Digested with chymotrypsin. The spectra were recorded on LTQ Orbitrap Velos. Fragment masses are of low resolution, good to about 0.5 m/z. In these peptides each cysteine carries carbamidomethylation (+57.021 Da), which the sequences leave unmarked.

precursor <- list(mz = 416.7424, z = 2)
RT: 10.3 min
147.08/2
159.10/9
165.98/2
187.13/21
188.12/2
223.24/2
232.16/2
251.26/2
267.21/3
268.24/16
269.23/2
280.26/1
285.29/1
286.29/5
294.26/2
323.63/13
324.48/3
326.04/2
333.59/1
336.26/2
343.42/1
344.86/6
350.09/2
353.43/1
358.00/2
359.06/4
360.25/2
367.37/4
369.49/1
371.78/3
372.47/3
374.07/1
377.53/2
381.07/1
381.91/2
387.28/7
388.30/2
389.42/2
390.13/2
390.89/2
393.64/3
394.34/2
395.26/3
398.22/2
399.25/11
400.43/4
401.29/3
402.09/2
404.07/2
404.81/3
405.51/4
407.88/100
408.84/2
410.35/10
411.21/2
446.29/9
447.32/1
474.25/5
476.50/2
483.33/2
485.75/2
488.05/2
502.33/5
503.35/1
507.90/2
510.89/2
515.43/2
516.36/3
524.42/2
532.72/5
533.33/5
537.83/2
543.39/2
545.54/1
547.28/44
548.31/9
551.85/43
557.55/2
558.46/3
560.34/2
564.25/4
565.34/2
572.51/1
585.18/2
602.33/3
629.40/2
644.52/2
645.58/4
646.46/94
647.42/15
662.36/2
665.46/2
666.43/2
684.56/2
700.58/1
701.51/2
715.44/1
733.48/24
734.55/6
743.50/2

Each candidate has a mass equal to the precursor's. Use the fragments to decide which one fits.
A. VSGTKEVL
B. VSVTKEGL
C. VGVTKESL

The answer is B.

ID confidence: 0.99
Ions assigned: 159.10 a2, 187.13 b2, 268.24 b3-H2O, 286.29 b3, 323.63 y6^2, 387.28 b4, 388.30 b4 isotope, 407.88 p-H2O^2, 446.29 y4, 447.32 y4 isotope, 547.28 y5, 548.31 y5 isotope, 629.40 y6-NH3, 646.46 y6, 647.42 y6 isotope, 701.51 b7, 733.48 y7, 734.55 y7 isotope